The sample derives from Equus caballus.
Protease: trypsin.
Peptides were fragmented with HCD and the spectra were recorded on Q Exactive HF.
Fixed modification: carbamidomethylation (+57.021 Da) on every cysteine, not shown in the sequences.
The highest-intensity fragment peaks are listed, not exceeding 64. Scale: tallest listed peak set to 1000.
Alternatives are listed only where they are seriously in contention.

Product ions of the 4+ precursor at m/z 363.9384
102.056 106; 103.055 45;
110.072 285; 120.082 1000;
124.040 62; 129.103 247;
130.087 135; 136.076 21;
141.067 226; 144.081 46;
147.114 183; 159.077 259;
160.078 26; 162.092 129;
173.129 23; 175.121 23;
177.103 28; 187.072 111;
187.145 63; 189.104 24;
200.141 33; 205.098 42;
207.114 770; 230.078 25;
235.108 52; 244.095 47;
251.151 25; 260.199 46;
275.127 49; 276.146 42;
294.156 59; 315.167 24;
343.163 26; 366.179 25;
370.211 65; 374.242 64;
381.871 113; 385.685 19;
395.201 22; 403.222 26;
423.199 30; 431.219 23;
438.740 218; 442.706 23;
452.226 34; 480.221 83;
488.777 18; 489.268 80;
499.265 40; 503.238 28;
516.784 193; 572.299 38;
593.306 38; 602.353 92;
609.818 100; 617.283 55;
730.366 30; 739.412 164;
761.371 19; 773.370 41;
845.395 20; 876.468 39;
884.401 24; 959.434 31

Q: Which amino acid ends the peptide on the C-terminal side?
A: K, lysine.

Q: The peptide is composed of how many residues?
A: Length: 13 residues.

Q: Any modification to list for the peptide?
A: No modifications to list.

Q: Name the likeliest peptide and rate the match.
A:
1. SFGEGVHHLDNLK, probability 99%

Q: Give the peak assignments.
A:
  147.114 y1
  260.199 y2
  374.242 y3
  489.268 y4
  602.353 y5
  739.412 y6
  370.211 y6^2
  876.468 y7
  438.740 y7^2
  516.784 y9^2
  609.818 y11^2
  235.108 b2
  129.103 y1-H2O
  130.087 y1-NH3
  572.299 y10-H2O^2
  207.114 a2
  159.077 internal GE-CO
  177.103 internal FG-CO
  187.072 internal GE
  205.098 internal FG
  230.078 internal DN
  244.095 internal GEG
  251.151 internal HL
  275.127 internal HH
  294.156 internal GVH
  343.163 internal LDN
  366.179 internal HLD
  423.199 internal EGVH
  431.219 internal GVHH
  480.221 internal HLDN
  503.238 internal HHLD
  102.056 E immonium
  110.072 H immonium
  120.082 F immonium